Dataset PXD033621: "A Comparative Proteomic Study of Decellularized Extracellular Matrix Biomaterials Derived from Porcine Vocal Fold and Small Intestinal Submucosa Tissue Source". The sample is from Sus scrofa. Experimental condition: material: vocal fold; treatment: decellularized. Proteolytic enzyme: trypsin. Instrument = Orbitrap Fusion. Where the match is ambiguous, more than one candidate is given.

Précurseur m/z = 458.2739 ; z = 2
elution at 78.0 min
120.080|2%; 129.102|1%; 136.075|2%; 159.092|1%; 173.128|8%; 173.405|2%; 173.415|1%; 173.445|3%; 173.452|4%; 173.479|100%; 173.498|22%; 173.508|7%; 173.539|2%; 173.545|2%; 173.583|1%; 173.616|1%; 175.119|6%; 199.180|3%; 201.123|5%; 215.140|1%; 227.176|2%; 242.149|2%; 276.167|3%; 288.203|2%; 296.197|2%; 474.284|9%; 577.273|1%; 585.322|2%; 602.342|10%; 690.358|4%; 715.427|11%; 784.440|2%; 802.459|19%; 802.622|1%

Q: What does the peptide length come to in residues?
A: The peptide is 7 residues long.

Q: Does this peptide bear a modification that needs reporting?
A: Modifications to report: none.

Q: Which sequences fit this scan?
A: ISLQWIR (high, 99%)

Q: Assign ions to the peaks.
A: 175.119 -> y1 +R, 288.203 -> y2 +I, 474.284 -> y3 +W, 602.342 -> y4 +Q, 715.427 -> y5 +L, 802.459 -> y6 +S, 201.123 -> b2 +IS, 585.322 -> y4-NH3, 784.440 -> y6-H2O, 296.197 -> b3-H2O, 173.128 -> a2, 159.092 -> immonium W

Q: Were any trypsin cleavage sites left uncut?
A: No site was missed.

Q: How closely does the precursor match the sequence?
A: Error -0.6 ppm vs. calculated m/z 458.2742.

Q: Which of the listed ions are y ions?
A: y1, y2, y3, y4, y5 and y6.

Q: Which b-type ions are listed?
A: b2.